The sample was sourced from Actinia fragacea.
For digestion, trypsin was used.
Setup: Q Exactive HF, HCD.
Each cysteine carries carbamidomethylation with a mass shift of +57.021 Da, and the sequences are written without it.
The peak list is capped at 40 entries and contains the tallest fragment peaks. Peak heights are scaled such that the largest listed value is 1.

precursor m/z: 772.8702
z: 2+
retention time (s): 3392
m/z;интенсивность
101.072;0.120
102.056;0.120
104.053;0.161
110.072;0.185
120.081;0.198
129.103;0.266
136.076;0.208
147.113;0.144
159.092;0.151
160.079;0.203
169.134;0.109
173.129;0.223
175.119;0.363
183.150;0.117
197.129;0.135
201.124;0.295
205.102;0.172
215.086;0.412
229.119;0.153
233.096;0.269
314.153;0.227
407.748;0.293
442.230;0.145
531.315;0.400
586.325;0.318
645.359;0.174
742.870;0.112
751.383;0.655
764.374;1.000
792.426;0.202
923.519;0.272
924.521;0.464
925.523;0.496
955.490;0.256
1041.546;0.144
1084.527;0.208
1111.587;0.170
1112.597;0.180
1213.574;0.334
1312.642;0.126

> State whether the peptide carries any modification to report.
No, none.

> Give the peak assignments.
| m/z | ion |
|---|---|
| 147.113 | y1 +K |
| 531.315 | y5 |
| 645.359 | y6 +N |
| 792.426 | y7 +F |
| 955.490 | y8 +Y |
| 1084.527 | y9 +E |
| 1213.574 | y10 +E |
| 1312.642 | y11 +V |
| 233.096 | b2 +MT |
| 129.103 | y1-H2O |
| 215.086 | b2-H2O |
| 314.153 | b3-H2O |
| 205.102 | a2 |
| 102.056 | imm(E) |
| 104.053 | imm(M) |
| 120.081 | imm(F) |
| 136.076 | imm(Y) |

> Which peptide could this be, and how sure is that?
MTVEEYFNPSLSK
Estimated confidence: 0.99